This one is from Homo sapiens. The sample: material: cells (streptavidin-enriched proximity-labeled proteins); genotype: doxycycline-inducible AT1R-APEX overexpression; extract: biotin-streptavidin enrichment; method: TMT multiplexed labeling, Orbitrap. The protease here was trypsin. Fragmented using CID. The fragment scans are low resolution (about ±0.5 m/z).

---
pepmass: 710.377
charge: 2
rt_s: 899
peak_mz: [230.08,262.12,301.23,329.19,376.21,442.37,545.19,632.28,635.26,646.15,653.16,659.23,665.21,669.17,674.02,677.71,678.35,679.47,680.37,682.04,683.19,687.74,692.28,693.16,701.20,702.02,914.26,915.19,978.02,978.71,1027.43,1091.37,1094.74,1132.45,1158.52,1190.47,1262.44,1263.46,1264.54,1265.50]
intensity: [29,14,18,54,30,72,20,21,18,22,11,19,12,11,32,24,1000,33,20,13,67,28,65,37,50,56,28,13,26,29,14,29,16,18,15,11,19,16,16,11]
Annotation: y2 262.12, b1 329.19, b2 442.37, y6-H2O 678.35, y6-H2O isotope 679.47, parent-H2O++ 701.20, y10 1091.37, b9 1158.52
Best candidate: (+229.16)-VLPANSM(+15.99)AESR (high)
Modifications: a TMT 6/10/11-plex tag on the N-terminus and oxidation on M7
Formula: C56[13C]4H103N16[15N]O20S
Share of listed intensity explained: 62%
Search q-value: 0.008
Organism: Homo sapiens
Order not fixed by the main ion series: P3-E9, S10-R11